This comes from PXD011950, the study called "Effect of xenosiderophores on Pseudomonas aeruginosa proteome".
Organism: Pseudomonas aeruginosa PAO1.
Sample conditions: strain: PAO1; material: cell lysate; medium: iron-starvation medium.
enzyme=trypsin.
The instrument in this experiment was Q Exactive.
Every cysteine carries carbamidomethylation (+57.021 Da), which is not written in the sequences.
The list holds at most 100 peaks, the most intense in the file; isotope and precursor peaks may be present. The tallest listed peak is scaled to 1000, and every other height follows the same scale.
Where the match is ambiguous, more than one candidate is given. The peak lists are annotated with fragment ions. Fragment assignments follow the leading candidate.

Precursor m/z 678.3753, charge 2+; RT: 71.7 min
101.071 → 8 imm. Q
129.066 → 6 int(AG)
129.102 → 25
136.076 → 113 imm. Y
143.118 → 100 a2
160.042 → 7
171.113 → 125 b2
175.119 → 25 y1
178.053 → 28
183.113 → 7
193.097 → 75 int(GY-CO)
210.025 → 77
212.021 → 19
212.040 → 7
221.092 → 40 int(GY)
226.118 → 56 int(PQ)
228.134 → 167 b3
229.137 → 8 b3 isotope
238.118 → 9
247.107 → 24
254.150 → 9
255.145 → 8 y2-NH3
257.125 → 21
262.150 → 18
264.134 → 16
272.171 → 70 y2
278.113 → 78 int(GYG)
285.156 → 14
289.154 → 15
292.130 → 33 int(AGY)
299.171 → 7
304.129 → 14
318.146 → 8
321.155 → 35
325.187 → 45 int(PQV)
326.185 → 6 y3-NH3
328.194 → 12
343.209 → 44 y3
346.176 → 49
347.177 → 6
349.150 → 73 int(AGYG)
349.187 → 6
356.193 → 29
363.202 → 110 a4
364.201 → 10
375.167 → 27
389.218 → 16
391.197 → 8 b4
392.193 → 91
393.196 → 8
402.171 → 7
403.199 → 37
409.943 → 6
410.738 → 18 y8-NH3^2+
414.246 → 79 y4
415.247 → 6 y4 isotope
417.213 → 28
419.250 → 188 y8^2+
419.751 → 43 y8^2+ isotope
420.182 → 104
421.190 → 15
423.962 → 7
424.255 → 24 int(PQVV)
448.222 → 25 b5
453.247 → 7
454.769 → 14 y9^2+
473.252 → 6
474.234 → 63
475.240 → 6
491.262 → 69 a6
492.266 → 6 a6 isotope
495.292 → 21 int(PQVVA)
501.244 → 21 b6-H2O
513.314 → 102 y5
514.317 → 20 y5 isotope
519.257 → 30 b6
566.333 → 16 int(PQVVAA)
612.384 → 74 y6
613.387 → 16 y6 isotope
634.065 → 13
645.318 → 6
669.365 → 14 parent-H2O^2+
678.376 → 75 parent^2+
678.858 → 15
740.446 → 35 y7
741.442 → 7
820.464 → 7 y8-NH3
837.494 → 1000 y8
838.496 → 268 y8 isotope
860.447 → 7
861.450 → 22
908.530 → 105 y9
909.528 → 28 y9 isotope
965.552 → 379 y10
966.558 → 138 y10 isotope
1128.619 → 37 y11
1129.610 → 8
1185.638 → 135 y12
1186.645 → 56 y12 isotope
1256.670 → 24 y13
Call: VAGYGAPQVVAAPR 99%
Precursor mass error: +0.2 ppm | Cleavages seen: 13 of 13 | Protein: Alkaline protease secretion ATP-binding protein AprD (aprD, Q03024) | Location: 575-588 | Organism: Pseudomonas aeruginosa | Measured neutral mass: 1354.736 Da | Order taken from the database: none